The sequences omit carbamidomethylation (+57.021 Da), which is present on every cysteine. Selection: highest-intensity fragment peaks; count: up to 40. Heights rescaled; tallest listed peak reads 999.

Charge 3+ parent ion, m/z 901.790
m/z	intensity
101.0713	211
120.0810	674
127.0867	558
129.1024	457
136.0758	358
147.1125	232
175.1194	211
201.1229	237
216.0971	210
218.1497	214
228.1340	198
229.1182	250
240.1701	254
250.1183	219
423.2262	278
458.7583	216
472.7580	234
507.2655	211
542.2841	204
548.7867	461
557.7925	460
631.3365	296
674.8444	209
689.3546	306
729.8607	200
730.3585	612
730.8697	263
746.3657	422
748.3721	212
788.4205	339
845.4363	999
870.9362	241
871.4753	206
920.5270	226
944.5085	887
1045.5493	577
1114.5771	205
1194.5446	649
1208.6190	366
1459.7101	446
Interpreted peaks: 147.1125 [y1 +K] | 218.1497 [y2 +A] | 631.3365 [y6] | 746.3657 [y7 +D] | 845.4363 [y8 +V] | 423.2262 [y8^2] | 944.5085 [y9 +V] | 472.7580 [y9^2] | 1045.5493 [y10 +T] | 1208.6190 [y11 +Y] | 748.3721 [b13^2] | 129.1024 [y1-H2O] | 201.1229 [y2-NH3] | 870.9362 [y16-H2O^2] | 216.0971 [internal SQ] | 101.0713 [imm Q] | 120.0810 [imm F] | 136.0758 [imm Y]
Peptide call: (+42.01)-PIHHFLGTSTFSQYTVVDENAVAK
Confidence: 0.90
Modifications: acetylation on the N-terminus | Formula: C123H183N31O38 | Backbone bonds with an ion: 8 of 23 | Protein match: All-trans-retinol dehydrogenase [NAD(+)] ADH1B (ADH1B, P00325) | Location: 137-160 | Taxon: Homo sapiens | Observed mass: 2702.348 Da | Order taken from the database: P1-Q13, E19-V22

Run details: The sample analysed here came from Homo sapiens. Sample details: material: liver tissue; method: LC-MS/MS, Q Exactive HF. Proteins were proteolysed with trypsin. Fragmented using HCD.